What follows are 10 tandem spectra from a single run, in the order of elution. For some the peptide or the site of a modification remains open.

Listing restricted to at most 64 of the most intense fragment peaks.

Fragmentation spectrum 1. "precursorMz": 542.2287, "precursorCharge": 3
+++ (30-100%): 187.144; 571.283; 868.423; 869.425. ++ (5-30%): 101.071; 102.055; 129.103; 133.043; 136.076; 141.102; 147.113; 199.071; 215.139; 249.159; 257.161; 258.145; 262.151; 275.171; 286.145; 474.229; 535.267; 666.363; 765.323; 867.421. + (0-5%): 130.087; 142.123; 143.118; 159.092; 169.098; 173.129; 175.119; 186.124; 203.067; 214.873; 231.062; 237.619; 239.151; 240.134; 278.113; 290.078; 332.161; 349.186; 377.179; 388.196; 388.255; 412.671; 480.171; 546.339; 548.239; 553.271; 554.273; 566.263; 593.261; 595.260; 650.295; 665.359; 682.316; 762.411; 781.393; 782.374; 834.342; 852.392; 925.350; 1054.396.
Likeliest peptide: K(+58.01)YWNDC(+57.02)EPPDSR
Probability: 60%
Alternative assignments: anything else, probability 40%
Fragment ions:
E immonium 102.055
C(cam) immonium 133.043
Y immonium 136.076
W immonium 159.092
y1 175.119
y4++ 237.619
y2 262.151
y5++ 286.145
b2-H2O 332.161
y3 377.179
y4 474.229
y5-H2O 553.271
y5 571.283
b4 650.295
y6-H2O 682.316
b5 765.323
b6 925.350
b7 1054.396

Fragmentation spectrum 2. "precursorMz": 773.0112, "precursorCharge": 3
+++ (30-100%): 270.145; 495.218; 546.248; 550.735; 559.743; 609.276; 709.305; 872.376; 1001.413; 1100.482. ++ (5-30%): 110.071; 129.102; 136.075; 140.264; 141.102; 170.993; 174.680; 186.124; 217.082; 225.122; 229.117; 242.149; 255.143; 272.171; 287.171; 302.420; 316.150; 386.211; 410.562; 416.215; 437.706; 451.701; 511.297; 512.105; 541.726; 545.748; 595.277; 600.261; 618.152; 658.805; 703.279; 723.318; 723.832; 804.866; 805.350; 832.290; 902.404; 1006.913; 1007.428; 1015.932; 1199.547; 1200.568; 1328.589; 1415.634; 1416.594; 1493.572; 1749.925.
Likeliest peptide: TK(+57.02)EEYGHSEVVEYYC(+57.02)NPR
Probability: 70%
Alternative assignments: anything else, probability 30%
Fragment ions:
H immonium 110.071
Y immonium 136.075
internal SE 217.082
internal EV 229.117
y2-NH3 255.143
b2-NH3 270.145
y2 272.171
b2 287.171
internal SEV 316.150
y3 386.211
b3 416.215
b7++ 451.701
b8++ 495.218
y4 546.248
y8++ 550.735
b9++ 559.743
b10-H2O++ 600.261
b10++ 609.276
b11++ 658.805
y5 709.305
b12++ 723.318
b13++ 804.866
y13++ 805.350
y6 872.376
b7 902.404
y7 1001.413
y16-H2O++ 1006.913
y16-NH3++ 1007.428
y16++ 1015.932
y8 1100.482
y9 1199.547
y10 1328.589
y11 1415.634

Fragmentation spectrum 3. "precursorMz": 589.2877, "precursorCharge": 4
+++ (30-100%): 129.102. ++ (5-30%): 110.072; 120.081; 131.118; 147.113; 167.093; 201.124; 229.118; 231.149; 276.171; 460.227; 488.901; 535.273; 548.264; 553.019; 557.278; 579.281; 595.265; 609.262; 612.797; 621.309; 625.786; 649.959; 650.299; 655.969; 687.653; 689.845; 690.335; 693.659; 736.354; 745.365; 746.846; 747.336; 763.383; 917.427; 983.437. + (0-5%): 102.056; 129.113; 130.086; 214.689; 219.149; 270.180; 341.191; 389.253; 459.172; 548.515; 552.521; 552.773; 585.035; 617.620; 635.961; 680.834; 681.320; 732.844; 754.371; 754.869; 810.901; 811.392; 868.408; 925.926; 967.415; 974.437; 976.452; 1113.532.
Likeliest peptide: FKLDDDLEHQGGHVLDH(+57.02)GHK
Probability: 40%
Alternative assignments: FKLDDDLEHQGGHVLDHGH(+57.02)K, probability 30%; anything else, probability 30%
The fragments leave the site open.
Fragment ions, assuming the first:
E immonium 102.056
H immonium 110.072
F immonium 120.081
y1-H2O 129.102
y1-NH3 130.086
y1 147.113
internal LD-CO 201.124
internal LD 229.118
b2 276.171
y3 341.191
b3 389.253
internal LDDD 459.172
y12+++ 460.227
y4 535.273
b9-H2O++ 548.264
y19++++ 552.521
y19++++ isotope 552.773
y19++++ 2nd isotope 553.019
y10++ 557.278
y15+++ 579.281
precursor-NH3++++ 585.035
y11-NH3++ 612.797
y16+++ 617.620
y11++ 621.309
y5 650.299
y17+++ 655.969
y12-H2O++ 680.834
y12-NH3++ 681.320
y12++ 689.845
y18+++ 693.659
y19+++ 736.354
y6-H2O 745.365
b13++ 746.846
y13++ 754.371
y13++ isotope 754.869
y6 763.383
y14++ 810.901
y15++ 868.408
y16-NH3++ 917.427
y16++ 925.926
y17-H2O++ 974.437
b8 976.452
y17++ 983.437
b9 1113.532

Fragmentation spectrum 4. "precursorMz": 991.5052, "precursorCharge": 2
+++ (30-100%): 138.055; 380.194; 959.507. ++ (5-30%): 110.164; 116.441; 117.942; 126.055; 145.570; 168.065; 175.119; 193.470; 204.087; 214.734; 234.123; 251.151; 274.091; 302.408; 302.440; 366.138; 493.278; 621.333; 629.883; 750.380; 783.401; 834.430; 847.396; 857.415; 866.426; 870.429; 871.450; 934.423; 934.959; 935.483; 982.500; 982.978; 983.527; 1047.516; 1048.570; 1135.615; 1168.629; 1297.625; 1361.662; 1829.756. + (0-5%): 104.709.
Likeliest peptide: LHELQEK(+57.02)LSPLGEEM(+15.99)R
Probability: 70%
Alternative assignments: anything else, probability 30%
Fragment ions:
y1 175.119
b2 251.151
b3 380.194
b4 493.278
b5 621.333
b6 750.380
y7-CH4SO 783.401
y14-CH4SO++ 834.430
y7 847.396
y14-H2O++ 857.415
y14++ 866.426
y8-CH4SO 870.429
y8 934.423
y15++ 934.959
b7 935.483
precursor-CH4SO++ 959.507
precursor-H2O++ 982.500
precursor-NH3++ 982.978
y9 1047.516
b8 1048.570
b9 1135.615
y10-CH4SO 1168.629
y11 1361.662

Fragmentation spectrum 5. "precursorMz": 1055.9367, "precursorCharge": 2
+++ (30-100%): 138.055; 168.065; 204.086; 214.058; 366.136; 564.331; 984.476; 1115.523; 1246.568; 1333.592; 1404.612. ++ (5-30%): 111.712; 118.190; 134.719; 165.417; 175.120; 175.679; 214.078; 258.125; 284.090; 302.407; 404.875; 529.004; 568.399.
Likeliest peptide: ADGESC(+57.02)SASMMYQEGK(+57.02)FR
Probability: 35%
Alternative assignments: anything else, probability 65%
Fragment ions:
y1 175.120
y4 564.331
y7 984.476
y8 1115.523
y9 1246.568
y10 1333.592
y11 1404.612

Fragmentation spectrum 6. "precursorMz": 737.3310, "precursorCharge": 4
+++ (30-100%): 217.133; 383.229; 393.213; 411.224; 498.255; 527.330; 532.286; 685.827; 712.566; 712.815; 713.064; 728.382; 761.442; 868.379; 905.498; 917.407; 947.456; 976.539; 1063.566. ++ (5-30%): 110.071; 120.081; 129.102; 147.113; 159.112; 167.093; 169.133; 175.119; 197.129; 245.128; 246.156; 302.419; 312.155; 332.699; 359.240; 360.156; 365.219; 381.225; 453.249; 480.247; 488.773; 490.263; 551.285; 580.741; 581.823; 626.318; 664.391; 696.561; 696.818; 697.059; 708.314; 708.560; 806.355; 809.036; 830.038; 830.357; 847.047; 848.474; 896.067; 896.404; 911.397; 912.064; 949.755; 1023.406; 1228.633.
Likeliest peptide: VPFDAATLH(+57.02)TSTAM(+15.99)AAQHGMDDDGTGQK
Probability: 25%
Alternative assignments: anything else, probability 75%
Fragment ions:
H immonium 110.071
F immonium 120.081
y1-H2O 129.102
y1 147.113
a2 169.133
b2 197.129
y5 490.263
y11++ 580.741
y27++++ 712.566
y27++++ isotope 712.815
y27++++ 2nd isotope 713.064
y23+++ 806.355
y24+++ 830.038
y25+++ 868.379
y26+++ 917.407
y27+++ 949.755
y10 1023.406

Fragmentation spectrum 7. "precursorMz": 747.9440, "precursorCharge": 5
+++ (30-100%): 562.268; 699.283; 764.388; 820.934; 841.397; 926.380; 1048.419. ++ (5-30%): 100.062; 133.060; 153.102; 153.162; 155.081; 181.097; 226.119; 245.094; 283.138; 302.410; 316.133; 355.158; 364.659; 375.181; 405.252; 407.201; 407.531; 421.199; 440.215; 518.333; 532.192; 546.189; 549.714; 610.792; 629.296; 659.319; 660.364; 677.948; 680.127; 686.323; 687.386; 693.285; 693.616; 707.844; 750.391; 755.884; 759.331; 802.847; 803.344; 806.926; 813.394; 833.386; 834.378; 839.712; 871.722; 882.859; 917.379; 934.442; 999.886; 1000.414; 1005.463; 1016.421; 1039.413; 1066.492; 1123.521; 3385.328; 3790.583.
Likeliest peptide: DHSHGPPLPQGPPPLLPM(+15.99)SC(+57.02)SSC(+57.02)QHATFGTN(-17.03)GAQR
Probability: 50%
Alternative assignments: DHSHGPPLPQGPPPLLPM(+15.99)SC(+57.02)SSC(+57.02)QHATFGTNGAQ(-17.03)R, probability 20%; anything else, probability 30%
The fragments leave the site open.
Fragment ions, assuming the first:
internal GP 155.081
internal PQ 226.119
internal PM(+15.99) 245.094
internal PQG 283.138
b6++ 316.133
b7++ 364.659
b11+++ 375.181
internal PPLP 405.252
b12+++ 407.531
b8++ 421.199
internal PPPLL 518.333
b11++ 562.268
b12++ 610.792
y6 629.296
b13++ 659.319
y7 686.323
y19+++ 699.283
b14++ 707.844
b15-NH3++ 755.884
y14++ 759.331
b15++ 764.388
y15++ 802.847
y15++ isotope 803.344
a8 813.394
b16++ 820.934
y8 833.386
b8 841.397
y24+++ 871.722
y16++ 882.859
y17-H2O++ 917.379
y17++ 926.380
y9 934.442
y18++ 999.886
y10 1005.463
y19-CH4SO++ 1016.421
y19-H2O++ 1039.413
y19++ 1048.419
b10 1066.492
b11 1123.521

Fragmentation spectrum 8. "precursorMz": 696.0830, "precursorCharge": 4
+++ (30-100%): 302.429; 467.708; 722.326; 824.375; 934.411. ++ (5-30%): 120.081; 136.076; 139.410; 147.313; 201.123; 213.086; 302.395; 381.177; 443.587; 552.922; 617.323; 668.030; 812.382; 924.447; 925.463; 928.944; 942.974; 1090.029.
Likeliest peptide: (+26.02)-EGVQKEDIPPADLSDQVPDTESETR
Probability: 40%
Alternative assignments: anything else, probability 60%
Fragment ions:
internal LS 201.123
b2 213.086
internal PPAD 381.177
y8++ 467.708
y6 722.326
b7 812.382
b17++ 924.447
b8 925.463
y17++ 928.944
y8 934.411

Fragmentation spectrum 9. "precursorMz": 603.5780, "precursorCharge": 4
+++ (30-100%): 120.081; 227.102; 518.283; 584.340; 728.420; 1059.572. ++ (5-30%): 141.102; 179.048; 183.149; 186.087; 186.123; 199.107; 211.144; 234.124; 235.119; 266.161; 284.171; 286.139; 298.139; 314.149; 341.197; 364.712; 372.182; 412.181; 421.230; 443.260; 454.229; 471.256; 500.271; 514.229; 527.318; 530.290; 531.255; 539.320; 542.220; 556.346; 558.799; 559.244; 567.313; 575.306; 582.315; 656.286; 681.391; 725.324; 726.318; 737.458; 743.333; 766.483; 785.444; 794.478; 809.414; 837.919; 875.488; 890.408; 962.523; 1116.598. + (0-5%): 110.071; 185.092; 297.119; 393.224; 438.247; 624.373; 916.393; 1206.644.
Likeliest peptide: K(+57.02)GEVLPLPEANFPSFPLPHHK
Probability: 65%
Alternative assignments: (+57.02)-KGEVLPLPEANFPSFPLPHHK, probability 10%; anything else, probability 25%
The fragments leave the site open.
Fragment ions, assuming the first:
H immonium 110.071
F immonium 120.081
internal LP-CO 183.149
internal PS 185.092
internal AN 186.087
internal PE-CO 199.107
internal LP 211.144
internal PE 227.102
internal PH 235.119
y2-H2O 266.161
y2 284.171
internal GEV 286.139
internal PEA 298.139
b6++ 341.197
y6++ 364.712
internal PEAN 412.181
y3 421.230
y7++ 438.247
a4 443.260
b4-NH3 454.229
b4 471.256
y4-H2O 500.271
y4 518.283
y9++ 530.290
a5 556.346
b5-NH3 567.313
internal PLPHH 582.315
b5 584.340
b6 681.391
y6 728.420
a7 766.483
b7 794.478
y14++ 809.414
y7 875.488
y8 962.523
y9 1059.572
y10 1206.644

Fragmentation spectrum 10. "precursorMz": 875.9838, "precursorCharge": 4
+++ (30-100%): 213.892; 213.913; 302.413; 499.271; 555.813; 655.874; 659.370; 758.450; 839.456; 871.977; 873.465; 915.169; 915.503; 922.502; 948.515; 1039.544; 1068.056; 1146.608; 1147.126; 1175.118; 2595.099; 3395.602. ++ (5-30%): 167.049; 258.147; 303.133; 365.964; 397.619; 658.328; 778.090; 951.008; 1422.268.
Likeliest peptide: K(+57.02)KTDELPQLVTLPHPNLHGPEILDVPSTVQK
Probability: 15%
Alternative assignments: KK(+57.02)TDELPQLVTLPHPNLHGPEILDVPSTVQK, probability 15%; anything else, probability 70%
The fragments leave the site open.
Fragment ions, assuming the first:
b6+++ 258.147
b8++ 499.271
b9++ 555.813
b11++ 655.874
y6 659.370
y7 758.450
y8 873.465
b24+++ 915.169
b24+++ isotope 915.503
y17++ 922.502
y19++ 1039.544
y21++ 1146.608

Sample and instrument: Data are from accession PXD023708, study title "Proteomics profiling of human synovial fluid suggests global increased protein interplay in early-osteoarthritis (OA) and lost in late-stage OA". Biological source: Homo sapiens. Recorded for this sample: material: synovial fluid; clinical group: knee osteoarthritis. The protein sample was treated with trypsin for digestion. The instrument in this experiment was Q Exactive HF-X; ions were fragmented by HCD.